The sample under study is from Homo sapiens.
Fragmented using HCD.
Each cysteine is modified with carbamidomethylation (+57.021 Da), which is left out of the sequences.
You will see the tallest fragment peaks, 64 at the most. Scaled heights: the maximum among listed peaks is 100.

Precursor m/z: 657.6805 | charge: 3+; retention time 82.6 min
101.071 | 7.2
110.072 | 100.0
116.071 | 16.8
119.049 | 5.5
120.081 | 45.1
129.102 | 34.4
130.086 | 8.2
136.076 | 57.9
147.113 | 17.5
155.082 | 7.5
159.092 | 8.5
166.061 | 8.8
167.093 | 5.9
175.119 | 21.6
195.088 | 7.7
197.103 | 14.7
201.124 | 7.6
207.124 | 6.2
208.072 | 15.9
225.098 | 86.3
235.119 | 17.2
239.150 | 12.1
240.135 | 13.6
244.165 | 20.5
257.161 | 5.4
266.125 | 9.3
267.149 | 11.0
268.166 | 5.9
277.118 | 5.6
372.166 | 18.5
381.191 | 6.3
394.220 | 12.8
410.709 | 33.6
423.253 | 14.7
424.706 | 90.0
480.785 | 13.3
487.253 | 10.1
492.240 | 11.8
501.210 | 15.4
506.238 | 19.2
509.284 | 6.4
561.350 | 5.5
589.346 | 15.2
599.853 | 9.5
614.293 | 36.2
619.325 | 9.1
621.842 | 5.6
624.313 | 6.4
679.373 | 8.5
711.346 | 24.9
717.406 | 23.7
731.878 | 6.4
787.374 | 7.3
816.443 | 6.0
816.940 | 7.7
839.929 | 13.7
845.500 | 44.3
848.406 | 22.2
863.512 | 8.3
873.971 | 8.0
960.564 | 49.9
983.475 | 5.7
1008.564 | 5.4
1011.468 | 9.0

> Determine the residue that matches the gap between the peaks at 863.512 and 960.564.
It works out to 97.052, which fits proline (P) (residue mass 97.053).

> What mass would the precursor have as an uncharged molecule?
Multiplying (m/z − 1.00728) by 3 gives a neutral mass of 1970.020 Da.

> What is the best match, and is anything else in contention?
1. SHFELPHYPGLLAHQKP - secure

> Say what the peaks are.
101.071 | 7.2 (imm(Q))
110.072 | 100.0 (imm(H))
116.071 | 16.8 (y1)
119.049 | 5.5 (?)
120.081 | 45.1 (imm(F))
129.102 | 34.4 (?)
130.086 | 8.2 (?)
136.076 | 57.9 (imm(Y))
147.113 | 17.5 (?)
155.082 | 7.5 (PG internal)
159.092 | 8.5 (?)
166.061 | 8.8 (?)
167.093 | 5.9 (?)
175.119 | 21.6 (?)
195.088 | 7.7 (?)
197.103 | 14.7 (a2)
201.124 | 7.6 (?)
207.124 | 6.2 (PH-CO internal)
208.072 | 15.9 (?)
225.098 | 86.3 (b2)
235.119 | 17.2 (PH internal)
239.150 | 12.1 (?)
240.135 | 13.6 (?)
244.165 | 20.5 (y2)
257.161 | 5.4 (QK internal)
266.125 | 9.3 (HQ internal)
267.149 | 11.0 (?)
268.166 | 5.9 (PGL internal)
277.118 | 5.6 (FE internal)
372.166 | 18.5 (b3)
381.191 | 6.3 (?)
394.220 | 12.8 (HQK internal)
410.709 | 33.6 (?)
423.253 | 14.7 (?)
424.706 | 90.0 (b7++)
480.785 | 13.3 (y9++)
487.253 | 10.1 (FELP internal)
492.240 | 11.8 (?)
501.210 | 15.4 (b4)
506.238 | 19.2 (b8++)
509.284 | 6.4 (y4)
561.350 | 5.5 (?)
589.346 | 15.2 (PGLLAH internal)
599.853 | 9.5 (?)
614.293 | 36.2 (b5)
619.325 | 9.1 (?)
621.842 | 5.6 (?)
624.313 | 6.4 (?)
679.373 | 8.5 (y12++)
711.346 | 24.9 (b6)
717.406 | 23.7 (?)
731.878 | 6.4 (b13++)
787.374 | 7.3 (?)
816.443 | 6.0 (?)
816.940 | 7.7 (?)
839.929 | 13.7 (?)
845.500 | 44.3 (?)
848.406 | 22.2 (b7)
863.512 | 8.3 (y8)
873.971 | 8.0 (y15++)
960.564 | 49.9 (y9)
983.475 | 5.7 (a8)
1008.564 | 5.4 (?)
1011.468 | 9.0 (b8)

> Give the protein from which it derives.
Mucin-7 (MUC7, Q8TAX7), residues 41 to 57.

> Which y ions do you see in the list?
y1, y2, y4, y8, y9, y12 and y15.

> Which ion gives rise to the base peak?
You are looking at imm(H) at m/z 110.072, which corresponds to the immonium ion of histidine.